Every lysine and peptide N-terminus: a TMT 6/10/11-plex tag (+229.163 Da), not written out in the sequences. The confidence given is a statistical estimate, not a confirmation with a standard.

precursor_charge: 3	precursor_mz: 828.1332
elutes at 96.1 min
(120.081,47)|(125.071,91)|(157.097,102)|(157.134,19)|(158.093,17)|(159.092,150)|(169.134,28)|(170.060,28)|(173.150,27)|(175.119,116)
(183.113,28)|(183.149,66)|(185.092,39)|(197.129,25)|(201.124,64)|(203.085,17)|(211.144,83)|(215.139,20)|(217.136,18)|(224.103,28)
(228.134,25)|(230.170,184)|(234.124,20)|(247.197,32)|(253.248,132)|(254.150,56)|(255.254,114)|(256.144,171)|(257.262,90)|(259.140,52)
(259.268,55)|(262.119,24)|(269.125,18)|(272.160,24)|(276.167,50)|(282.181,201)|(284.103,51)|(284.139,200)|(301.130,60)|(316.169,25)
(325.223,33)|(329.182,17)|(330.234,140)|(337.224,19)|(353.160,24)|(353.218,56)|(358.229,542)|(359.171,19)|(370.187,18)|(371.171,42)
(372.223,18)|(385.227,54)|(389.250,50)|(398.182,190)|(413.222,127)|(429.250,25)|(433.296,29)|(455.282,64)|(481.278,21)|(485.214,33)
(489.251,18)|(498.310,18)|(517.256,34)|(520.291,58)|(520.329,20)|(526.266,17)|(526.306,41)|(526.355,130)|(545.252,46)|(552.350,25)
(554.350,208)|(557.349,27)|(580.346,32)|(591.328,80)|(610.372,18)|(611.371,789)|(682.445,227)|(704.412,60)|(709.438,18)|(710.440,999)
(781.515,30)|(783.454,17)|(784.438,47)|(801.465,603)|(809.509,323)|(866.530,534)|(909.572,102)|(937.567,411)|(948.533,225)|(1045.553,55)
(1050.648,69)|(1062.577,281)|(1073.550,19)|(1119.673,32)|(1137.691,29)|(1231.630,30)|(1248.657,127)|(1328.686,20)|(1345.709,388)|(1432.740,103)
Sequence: QPVGVVGAISPWNFPLAMITR (0.99)
Mass error: +0.3 ppm; Matched intensity: 89%; Cleavages seen: 20 of 20; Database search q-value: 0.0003; Stretches of unproven order: none
Identified fragments:
120.081  imm. F
157.097  internal VG
158.093  y1-NH3
159.092  imm. W
169.134  internal PV-CO
175.119  y1
183.113  internal IS-H2O
183.149  internal PL-CO
185.092  internal SP
197.129  internal PV
201.124  internal IS
203.085  internal AM
211.144  internal PL
215.139  internal IT
228.134  internal VGA
230.170  cleaved tag
234.124  internal NF-CO
254.150  internal PVG
256.144  internal PW-CO
259.140  y2-NH3
262.119  internal NF
272.160  internal AIS
276.167  y2
282.181  internal PLA
284.139  internal PW
301.130  internal WN
316.169  internal LAM
329.182  internal GAIS
330.234  a1
353.160  internal SPW-H2O
353.218  internal PVGV
358.229  b1
359.171  internal NFP
371.171  internal SPW
372.223  y3-NH3
389.250  y3
398.182  internal PWN
413.222  internal PLAM
429.250  internal FPLA
455.282  b2
485.214  internal SPWN
520.291  y4
526.306  internal PLAMI
526.355  a3
545.252  internal PWNF
554.350  b3
591.328  y5
611.371  b4
682.445  a5
704.412  y6
710.440  b5
781.515  a6
783.454  y7-H2O
784.438  y7-NH3
801.465  y7
809.509  b6
866.530  b7
909.572  a8
937.567  b8
948.533  y8
1045.553  y9-NH3
1050.648  b9
1062.577  y9
1119.673  b10-H2O
1137.691  b10
1231.630  y10-NH3
1248.657  y10
1328.686  y11-NH3
1345.709  y11
1432.740  y12

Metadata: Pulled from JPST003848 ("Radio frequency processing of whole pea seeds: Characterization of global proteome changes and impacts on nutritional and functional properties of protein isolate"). Species sampled: Lathyrus oleraceus subsp. oleraceus. Experimental condition: material: seed protein isolate. Proteolysis: trypsin. Measured on Q Exactive.